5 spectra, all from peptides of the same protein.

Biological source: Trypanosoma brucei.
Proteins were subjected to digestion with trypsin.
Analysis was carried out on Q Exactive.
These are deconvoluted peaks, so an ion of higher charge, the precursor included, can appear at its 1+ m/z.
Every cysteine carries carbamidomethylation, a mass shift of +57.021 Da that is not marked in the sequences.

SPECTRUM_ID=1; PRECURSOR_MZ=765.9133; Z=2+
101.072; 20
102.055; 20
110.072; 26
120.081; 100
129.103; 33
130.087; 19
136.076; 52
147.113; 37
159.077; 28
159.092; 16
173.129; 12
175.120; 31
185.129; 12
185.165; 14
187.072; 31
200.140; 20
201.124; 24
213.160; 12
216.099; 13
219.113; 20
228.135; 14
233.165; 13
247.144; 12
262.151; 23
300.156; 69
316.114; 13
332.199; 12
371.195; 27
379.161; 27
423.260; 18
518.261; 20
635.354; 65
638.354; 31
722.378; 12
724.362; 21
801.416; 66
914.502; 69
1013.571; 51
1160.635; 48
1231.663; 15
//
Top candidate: ADIAFVLYSQYLK (99%)
Ion assignments:
immonium F 120.081
b3 300.156
y7 914.502
y6 801.416
immonium Y 136.076
y8 1013.571
y9 1160.635
y1 147.113
y1-H2O 129.103
b2 187.072
y5 638.354
a2 159.077
b4 371.195
internal-YSQ 379.161
immonium Q 101.072
internal-AF 219.113
b5 518.261
y1-NH3 130.087
y3 423.260
internal-VL-CO 185.165
internal-SQ 216.099
internal-VL 213.160
internal-FV 247.144
internal-IA 185.129
internal-IAF 332.199

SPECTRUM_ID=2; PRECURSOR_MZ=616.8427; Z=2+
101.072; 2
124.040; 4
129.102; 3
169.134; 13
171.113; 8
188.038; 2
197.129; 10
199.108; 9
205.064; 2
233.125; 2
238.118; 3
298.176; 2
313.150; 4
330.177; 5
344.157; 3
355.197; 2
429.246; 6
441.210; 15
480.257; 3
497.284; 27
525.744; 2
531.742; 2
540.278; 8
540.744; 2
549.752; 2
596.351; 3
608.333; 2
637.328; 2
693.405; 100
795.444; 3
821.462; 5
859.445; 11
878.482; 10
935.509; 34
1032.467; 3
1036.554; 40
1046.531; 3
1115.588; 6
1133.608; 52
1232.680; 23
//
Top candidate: VPTGGQPVPAGPR (99%)
Ion assignments:
y7 693.405
y12 1133.608
y11 1036.554
y10 935.509
y5 497.284
precursor 1232.680
internal-PTGGQ 441.210
a2 169.134
y9 878.482
b2 197.129
internal-PT 199.108
b6 540.278
internal-PT-CO 171.113
y12-H2O 1115.588
y8 821.462
internal-PTGG 313.150
internal-TGGQ 344.157
y5-NH3 480.257
y6 596.351
b4 355.197
precursor-NH3^2 608.333
b3 298.176
immonium Q 101.072
b7 637.328

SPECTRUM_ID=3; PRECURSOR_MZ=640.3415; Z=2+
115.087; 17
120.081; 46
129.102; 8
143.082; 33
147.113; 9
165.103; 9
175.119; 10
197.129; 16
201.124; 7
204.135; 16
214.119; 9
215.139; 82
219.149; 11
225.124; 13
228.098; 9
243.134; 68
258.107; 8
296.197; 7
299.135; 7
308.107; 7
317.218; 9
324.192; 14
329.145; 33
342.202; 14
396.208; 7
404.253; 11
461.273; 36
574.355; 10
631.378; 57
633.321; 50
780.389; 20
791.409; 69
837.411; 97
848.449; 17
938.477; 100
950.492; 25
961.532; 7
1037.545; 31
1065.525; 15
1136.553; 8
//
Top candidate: ELVFCGIGSLGK (99%)
Ion assignments:
y9 938.477
a2 215.139
y8 791.409
b2 243.134
y7 631.378
immonium F 120.081
y5 461.273
y10 1037.545
y2 204.135
b3-H2O 324.192
b3 342.202
b2-H2O 225.124
y4 404.253
y6 574.355
y3 317.218
y1 147.113
y1-H2O 129.102
y8^2 396.208
internal-FC 308.107
internal-SL 201.124

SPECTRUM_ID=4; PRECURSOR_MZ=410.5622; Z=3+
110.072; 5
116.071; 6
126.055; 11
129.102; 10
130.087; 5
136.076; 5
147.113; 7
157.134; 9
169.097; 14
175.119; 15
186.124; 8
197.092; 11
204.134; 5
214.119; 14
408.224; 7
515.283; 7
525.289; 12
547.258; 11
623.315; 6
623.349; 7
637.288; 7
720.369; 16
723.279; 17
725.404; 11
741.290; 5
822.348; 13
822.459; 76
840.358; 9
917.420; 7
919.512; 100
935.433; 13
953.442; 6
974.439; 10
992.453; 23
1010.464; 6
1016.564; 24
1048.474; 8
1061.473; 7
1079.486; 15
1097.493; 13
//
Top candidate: VNPPPSINVHR (99%)
Ion assignments:
y8 919.512
y7 822.459
y9 1016.564
y1 175.119
b2 214.119
y4 525.289
b2-NH3 197.092
y6 725.404
a2 186.124
b4 408.224
immonium H 110.072

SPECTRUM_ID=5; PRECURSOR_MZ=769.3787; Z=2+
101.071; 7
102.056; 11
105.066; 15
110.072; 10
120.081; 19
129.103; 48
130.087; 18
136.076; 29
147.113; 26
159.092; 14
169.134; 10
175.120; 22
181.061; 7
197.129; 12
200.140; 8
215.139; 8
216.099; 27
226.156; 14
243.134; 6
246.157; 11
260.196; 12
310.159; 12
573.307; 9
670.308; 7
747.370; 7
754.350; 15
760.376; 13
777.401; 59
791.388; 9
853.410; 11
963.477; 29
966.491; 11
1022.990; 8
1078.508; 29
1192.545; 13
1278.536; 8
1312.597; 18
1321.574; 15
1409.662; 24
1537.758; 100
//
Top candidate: KPSFTADTWDEIK (99%)
Ion assignments:
precursor 1537.758
y1-H2O 129.103
y9 1078.508
y1 147.113
y12 1409.662
immonium F 120.081
y1-NH3 130.087
y11 1312.597
immonium W 159.092
b2 226.156
precursor-H2O^2 760.376
y2 260.196
immonium E 102.056
y6 791.388
b7 747.370

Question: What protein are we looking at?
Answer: Cation/H+ exchanger transmembrane domain-containing protein (Tb11.03.0300, Q387G6).

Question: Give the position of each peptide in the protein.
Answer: VNPPPSINVHR (155-165), VPTGGQPVPAGPR (166-178), ADIAFVLYSQYLK (248-260), KPSFTADTWDEIK (265-277), ELVFCGIGSLGK (707-718).

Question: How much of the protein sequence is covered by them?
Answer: 8%, that is 62 of 801 residues.